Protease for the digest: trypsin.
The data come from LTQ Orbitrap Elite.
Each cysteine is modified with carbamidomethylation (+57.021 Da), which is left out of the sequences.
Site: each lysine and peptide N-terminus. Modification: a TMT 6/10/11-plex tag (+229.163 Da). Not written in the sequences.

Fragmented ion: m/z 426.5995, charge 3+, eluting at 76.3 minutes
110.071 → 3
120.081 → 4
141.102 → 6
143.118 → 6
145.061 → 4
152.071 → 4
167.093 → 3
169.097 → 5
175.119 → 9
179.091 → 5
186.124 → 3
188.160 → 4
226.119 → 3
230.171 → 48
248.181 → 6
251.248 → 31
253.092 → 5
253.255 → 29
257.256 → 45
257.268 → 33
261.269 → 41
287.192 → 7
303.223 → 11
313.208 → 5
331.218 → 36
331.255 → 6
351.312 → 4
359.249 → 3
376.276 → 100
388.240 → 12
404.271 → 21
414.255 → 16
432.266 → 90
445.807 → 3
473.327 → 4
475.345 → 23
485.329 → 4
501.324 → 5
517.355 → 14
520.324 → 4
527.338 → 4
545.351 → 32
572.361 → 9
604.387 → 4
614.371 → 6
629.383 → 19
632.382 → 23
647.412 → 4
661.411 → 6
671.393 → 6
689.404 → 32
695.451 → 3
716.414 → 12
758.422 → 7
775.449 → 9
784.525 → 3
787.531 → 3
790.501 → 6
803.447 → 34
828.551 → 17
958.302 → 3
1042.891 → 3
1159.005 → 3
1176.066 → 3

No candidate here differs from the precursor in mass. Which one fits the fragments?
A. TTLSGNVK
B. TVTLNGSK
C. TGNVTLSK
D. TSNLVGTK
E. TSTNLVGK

Choice A (TTLSGNVK).

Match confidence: near certain
Annotated peaks: 376.276 (y1) | 432.266 (b2) | 230.171 (cleaved tag) | 331.218 (b1) | 803.447 (b6) | 545.351 (b3) | 689.404 (b5) | 475.345 (y2) | 632.382 (b4) | 404.271 (a2) | 629.383 (y4-NH3) | 414.255 (b2-H2O) | 517.355 (a3) | 716.414 (y5-NH3) | 303.223 (a1) | 775.449 (a6) | 572.361 (y3-NH3) | 661.411 (a5) | 671.393 (b5-H2O) | 614.371 (b4-H2O) | 527.338 (b3-H2O) | 145.061 (int SG) | 604.387 (a4) | 359.249 (y1-NH3)